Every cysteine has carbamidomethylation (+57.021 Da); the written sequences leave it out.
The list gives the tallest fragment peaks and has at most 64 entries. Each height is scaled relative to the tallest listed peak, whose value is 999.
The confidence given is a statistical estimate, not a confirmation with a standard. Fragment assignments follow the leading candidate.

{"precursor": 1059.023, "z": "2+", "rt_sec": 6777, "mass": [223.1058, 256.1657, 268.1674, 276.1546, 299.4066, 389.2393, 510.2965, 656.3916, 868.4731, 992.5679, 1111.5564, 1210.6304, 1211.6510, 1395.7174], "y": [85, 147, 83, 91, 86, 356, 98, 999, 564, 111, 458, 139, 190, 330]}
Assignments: {"y2": 276.15, "y3": 389.24, "y6": 656.39, "y8": 868.47, "y10": 1111.56, "y11": 1210.63, "y13": 1395.72, "b3": 256.17, "int. PAV": 268.17}
Interpretation: AAISSYEGQVNEPDPAVLEK (high)
Modified residues: none; Elemental formula: C92H145N23O34; Theoretical neutral mass: 2116.0324 Da; Share of listed intensity explained: 85%; Observed mass: 2116.031 Da; Order taken from the database: A1-I3, S4-E7, G8-Q9, N11-E12, P13-D14, P15-V17, E19-K20

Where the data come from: The analysed material came from Pseudomonas aeruginosa PAO1. Experimental condition: material: cells; medium: M9 minimal medium; time: 16 h (mid-log phase). Cleaved with trypsin. Acquisition was done on Q Exactive.